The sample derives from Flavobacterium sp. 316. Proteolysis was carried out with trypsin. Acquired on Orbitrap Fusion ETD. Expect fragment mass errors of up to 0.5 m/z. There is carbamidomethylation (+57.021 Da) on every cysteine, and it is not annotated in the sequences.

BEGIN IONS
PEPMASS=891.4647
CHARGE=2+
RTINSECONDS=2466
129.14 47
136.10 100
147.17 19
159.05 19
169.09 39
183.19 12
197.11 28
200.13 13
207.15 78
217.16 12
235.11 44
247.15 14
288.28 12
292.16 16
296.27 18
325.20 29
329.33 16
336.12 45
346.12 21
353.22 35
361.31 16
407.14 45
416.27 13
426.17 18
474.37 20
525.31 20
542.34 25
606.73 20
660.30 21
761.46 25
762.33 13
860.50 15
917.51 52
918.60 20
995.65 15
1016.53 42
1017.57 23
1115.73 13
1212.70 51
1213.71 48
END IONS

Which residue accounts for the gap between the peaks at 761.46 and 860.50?
gap=99.04; residue=valine (V); residue mass=99.07

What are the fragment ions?
129.14,y1-H2O
136.10,Y immonium
147.17,y1
159.05,W immonium
200.13,y2-H2O
207.15,a2
217.16,b2-H2O
235.11,b2
292.16,b3
346.12,y3
407.14,b4
474.37,y4
660.30,y5
761.46,y6
762.33,y6 M+1
860.50,y7
917.51,y8
918.60,y8 M+1
1016.53,y9
1017.57,y9 M+1
1115.73,y10
1212.70,y11
1213.71,y11 M+1

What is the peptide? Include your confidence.
AYGDYPVVGVTWKQAK [confident]